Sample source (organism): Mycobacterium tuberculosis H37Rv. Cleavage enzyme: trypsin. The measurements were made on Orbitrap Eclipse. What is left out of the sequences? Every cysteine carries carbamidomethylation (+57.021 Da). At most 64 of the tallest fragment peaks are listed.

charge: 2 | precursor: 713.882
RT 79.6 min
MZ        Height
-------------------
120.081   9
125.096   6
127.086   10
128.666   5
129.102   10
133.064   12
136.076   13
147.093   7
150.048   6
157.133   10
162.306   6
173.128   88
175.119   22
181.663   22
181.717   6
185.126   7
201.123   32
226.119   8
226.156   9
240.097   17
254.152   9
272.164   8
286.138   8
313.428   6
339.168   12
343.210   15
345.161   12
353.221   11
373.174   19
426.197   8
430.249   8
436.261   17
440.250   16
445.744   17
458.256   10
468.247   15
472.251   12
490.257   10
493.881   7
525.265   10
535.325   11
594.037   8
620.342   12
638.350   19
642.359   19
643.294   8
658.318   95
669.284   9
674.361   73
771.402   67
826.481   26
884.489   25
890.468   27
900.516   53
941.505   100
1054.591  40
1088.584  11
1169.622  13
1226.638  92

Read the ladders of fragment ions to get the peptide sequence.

The precursor ion at m/z 713.882 carries charge 2+, so its neutral mass is 1425.749 Da.

The y series is read from the C-terminus and starts from water plus a proton (19.018):
y1 175.119: +156.101 = R
y3 343.210: +168.091 = possibly A + P (order not shown)
y4 472.251: +129.041 = E
y ion 658.318: +186.067 = possibly W, or A + D, or E + G (order not shown)
y ion 771.402: +113.084 = L/I
y ion 884.489: +113.087 = L/I
y ion 941.505: +57.016 = G
y ion 1054.591: +113.086 = L/I
y ion 1169.622: +115.031 = D
y ion 1226.638: +57.016 = G
Gap from the last y ion to MH+: 200.12 = possibly L/I + S, or T + V (order not shown)

The b series is read from the N-terminus and starts from a proton (1.007):
b2 201.123: +200.116 = possibly L/I + S, or T + V (order not shown)
b4 373.174: +172.051 = possibly D + G (order not shown)
b ion 826.481: +453.307 = an unresolved gap

Given the precursor mass, the b ion at 826.481 and the y ion at 658.318 break bonds that are 57.04 apart: G
Given the precursor mass, the b ion at 826.481 and the y ion at 472.251 break bonds that are 129.03 apart: E

These steps get as far as [gap 200.116]GDLGLLGEE[gap 168.091]R, leaving the gaps open. L is written for L/I.

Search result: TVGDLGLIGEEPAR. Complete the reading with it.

- TV: calculated 200.116, observed 200.116
- PA: calculated 168.090, observed 168.091
Peptide mass: 1425.746 Da (calculated).

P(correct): 99%
Annotated peaks:
a2+: 173.128
y1+: 175.119
b2+: 201.123
int(GDL): 286.138
y3+: 343.210
b4+: 373.174
b5-H2O+: 468.247
y4+: 472.251
b6-H2O+: 525.265
b7-H2O+: 638.350
y6+: 658.318
y7+: 771.402
b9+: 826.481
y8+: 884.489
y9+: 941.505
y10+: 1054.591
y11+: 1169.622
y12+: 1226.638